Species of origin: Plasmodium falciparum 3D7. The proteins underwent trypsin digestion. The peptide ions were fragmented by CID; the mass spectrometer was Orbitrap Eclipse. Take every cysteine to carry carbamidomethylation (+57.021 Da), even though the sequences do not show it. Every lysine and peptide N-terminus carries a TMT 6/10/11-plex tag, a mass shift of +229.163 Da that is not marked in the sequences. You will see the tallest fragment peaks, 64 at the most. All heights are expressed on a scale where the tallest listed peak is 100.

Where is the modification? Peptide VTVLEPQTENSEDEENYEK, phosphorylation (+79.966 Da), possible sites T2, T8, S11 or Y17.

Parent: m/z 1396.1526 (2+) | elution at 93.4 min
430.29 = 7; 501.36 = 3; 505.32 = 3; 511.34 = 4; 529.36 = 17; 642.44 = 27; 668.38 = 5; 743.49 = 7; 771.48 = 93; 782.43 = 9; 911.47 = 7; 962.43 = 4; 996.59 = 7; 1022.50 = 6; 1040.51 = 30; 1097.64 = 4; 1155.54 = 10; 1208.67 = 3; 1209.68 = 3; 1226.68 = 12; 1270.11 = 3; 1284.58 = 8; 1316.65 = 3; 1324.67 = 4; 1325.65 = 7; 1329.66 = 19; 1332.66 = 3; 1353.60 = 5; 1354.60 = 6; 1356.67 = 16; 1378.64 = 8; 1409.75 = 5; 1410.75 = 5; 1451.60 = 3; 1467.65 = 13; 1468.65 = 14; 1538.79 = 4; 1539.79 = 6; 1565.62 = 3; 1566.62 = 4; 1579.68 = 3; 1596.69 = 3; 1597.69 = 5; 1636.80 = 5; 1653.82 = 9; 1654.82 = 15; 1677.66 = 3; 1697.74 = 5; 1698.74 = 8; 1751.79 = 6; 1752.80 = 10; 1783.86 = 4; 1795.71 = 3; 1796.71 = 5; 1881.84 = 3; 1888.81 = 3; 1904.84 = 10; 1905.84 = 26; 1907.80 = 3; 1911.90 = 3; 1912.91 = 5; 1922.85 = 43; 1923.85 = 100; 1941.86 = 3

There is a fit between b8 at 1097.64, b9 at 1226.68 and y10 at 1565.62 and S11, and none between b8 at 1097.64, b9 at 1226.68 and y10 at 1565.62 and T8. Modification at S11 explains y4 at 782.43, y6 at 1040.51 and y7 at 1155.54; modification at Y17 does not. Judged by b3 at 529.36, b4 at 642.44 and b5 at 771.48, the fit is to S11 and not to T2. VTVLEPQTENS(ph)EDEENYEK, with S11 as the site.

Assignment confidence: almost certain, 99%
Peak assignments:
- y2, 505.32
- y3, 668.38
- y4, 782.43
- y5, 911.47
- y6, 1040.51
- y7, 1155.54
- y8, 1284.58
- y10, 1565.62
- y12, 1795.71
- b2, 430.29
- b3, 529.36
- b4, 642.44
- b5, 771.48
- b7, 996.59
- b8, 1097.64
- b9, 1226.68
- b13, 1751.79
- y6-H2O, 1022.50
- y9-H3PO4, 1353.60
- y10-H3PO4, 1467.65
- y11-H3PO4, 1596.69
- y12-H3PO4, 1697.74
- y14-H3PO4, 1922.85
- b3-H2O, 511.34
- b9-H2O, 1208.67
- b11-H3PO4, 1409.75
- b12-H3PO4, 1538.79
- b13-H3PO4, 1653.82
- b15-H3PO4, 1911.90
- a3, 501.36
- a5, 743.49
- b9-H2O iso1, 1209.68
- y9-H3PO4 iso1, 1354.60
- b11-H3PO4 iso1, 1410.75
- y10-H3PO4 iso1, 1468.65
- b12-H3PO4 iso1, 1539.79
- y10 iso1, 1566.62
- y11-H3PO4 iso1, 1597.69
- b13-H3PO4 iso1, 1654.82
- y12-H3PO4 iso1, 1698.74
- b13 iso1, 1752.80
- y12 iso1, 1796.71
- b15-H3PO4 iso1, 1912.91